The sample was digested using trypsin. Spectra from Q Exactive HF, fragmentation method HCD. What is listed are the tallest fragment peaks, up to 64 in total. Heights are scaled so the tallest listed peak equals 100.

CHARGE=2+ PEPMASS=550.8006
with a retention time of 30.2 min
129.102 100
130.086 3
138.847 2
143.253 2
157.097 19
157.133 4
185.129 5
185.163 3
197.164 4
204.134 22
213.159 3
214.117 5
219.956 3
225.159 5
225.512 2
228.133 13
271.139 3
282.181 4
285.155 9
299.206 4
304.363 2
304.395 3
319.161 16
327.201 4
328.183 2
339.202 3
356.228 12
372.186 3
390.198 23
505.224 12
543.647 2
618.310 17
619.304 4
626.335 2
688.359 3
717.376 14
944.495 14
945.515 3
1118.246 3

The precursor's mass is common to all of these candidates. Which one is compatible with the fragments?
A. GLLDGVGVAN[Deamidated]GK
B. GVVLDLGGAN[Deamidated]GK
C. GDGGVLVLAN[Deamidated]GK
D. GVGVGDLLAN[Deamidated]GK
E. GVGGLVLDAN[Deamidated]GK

E

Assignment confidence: 99%
Fragment annotation:
- a2, 129.102
- y1-NH3, 130.086
- b2, 157.097
- int. LV-CO, 185.163
- y2, 204.134
- int. LV, 213.159
- b3, 214.117
- int. GGL, 228.133
- b4, 271.139
- y3, 319.161
- int. VGGL, 327.201
- y4-H2O, 372.186
- y4, 390.198
- y5, 505.224
- y6, 618.310
- y7, 717.376
- y10, 944.495